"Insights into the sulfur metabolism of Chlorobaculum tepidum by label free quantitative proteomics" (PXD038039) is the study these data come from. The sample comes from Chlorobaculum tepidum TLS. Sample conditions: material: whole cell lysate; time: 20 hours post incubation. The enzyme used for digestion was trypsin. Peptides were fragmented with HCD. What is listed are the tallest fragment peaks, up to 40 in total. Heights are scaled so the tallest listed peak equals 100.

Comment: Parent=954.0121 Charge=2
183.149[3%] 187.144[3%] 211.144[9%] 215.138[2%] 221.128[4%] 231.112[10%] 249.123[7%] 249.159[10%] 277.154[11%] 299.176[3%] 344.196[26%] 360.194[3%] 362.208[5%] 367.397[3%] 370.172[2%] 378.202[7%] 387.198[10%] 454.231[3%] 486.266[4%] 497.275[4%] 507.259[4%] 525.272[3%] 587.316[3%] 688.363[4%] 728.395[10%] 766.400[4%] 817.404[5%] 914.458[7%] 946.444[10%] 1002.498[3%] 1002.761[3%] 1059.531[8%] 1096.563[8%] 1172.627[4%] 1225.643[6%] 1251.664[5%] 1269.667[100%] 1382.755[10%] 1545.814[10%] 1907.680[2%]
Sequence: FTIYLPLIEETTVPDR (99%)
Modified residues: none
Formula: C89H139N19O27
Theoretical neutral mass: 1906.0088 Da
Precursor mass error: +0.5 ppm
Cleavages seen: 12 of 15
Measured neutral mass: 1906.010 Da
Residues whose order the peaks leave open: F1-T2, P14-R16
What each peak is:
183.149,LP-CO internal
187.144,TI-CO internal
211.144,LP internal
215.138,TI internal
221.128,a2
231.112,b2-H2O
249.123,b2
249.159,IY-CO internal
277.154,IY internal
344.196,b3-H2O
360.194,TIY-H2O internal
362.208,b3
370.172,y3-NH3
378.202,TIY internal
387.198,y3
486.266,y4
497.275,a4
507.259,b4-H2O
525.272,b4
587.316,y5
688.363,y6
817.404,y7
946.444,y8
1059.531,y9
1172.627,y10
1251.664,y11-H2O
1269.667,y11
1382.755,y12
1545.814,y13